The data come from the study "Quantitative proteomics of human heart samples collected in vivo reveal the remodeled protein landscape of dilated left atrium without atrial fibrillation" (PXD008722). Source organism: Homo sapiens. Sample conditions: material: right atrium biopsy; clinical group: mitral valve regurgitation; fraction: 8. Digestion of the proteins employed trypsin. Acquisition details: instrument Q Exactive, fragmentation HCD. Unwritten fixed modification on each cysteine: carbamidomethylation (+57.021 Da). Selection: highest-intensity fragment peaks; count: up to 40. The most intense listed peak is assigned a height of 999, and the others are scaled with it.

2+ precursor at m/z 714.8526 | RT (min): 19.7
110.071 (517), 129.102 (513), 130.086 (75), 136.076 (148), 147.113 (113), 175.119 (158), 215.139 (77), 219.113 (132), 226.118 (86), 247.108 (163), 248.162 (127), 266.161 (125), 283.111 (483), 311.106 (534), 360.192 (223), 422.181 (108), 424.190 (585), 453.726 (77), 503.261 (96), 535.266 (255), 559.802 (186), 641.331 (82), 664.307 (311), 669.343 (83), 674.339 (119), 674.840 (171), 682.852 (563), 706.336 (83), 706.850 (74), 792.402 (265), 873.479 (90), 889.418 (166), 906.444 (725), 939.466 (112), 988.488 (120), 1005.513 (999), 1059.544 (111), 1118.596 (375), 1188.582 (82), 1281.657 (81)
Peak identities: {"y1 +R": 175.119, "y3 +CS": 422.181, "y4 +I": 535.266, "y5 +E": 664.307, "y6 +K": 792.402, "y7 +N": 906.444, "y7(2+)": 453.726, "y8 +V": 1005.513, "y8(2+)": 503.261, "y9 +I": 1118.596, "y9(2+)": 559.802, "y10 +Y": 1281.657, "y10(2+)": 641.331, "b2 +M[Oxidation]Y": 311.106, "b3 +I": 424.190, "y7-17": 889.418, "y8-17": 988.488, "b2-64": 247.108, "b3-64": 360.192, "a2": 283.111, "precursor-64(2+)": 682.852, "precursor-17(2+)": 706.336, "Y immonium": 136.076}
Match: M[Oxidation]YIVNKEICSR (prob. 0.99)
Formula: C60H101N17O19S2 | Mass error: +0.4 ppm | Matched intensity: 72% | Cleavages seen: 9 of 10 | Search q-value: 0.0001 | Protein match: Microfibrillar-associated protein 5 (MFAP5, Q13361) | Protein positions: 116-126 | Species: Homo sapiens | Neutral mass: 1427.691 Da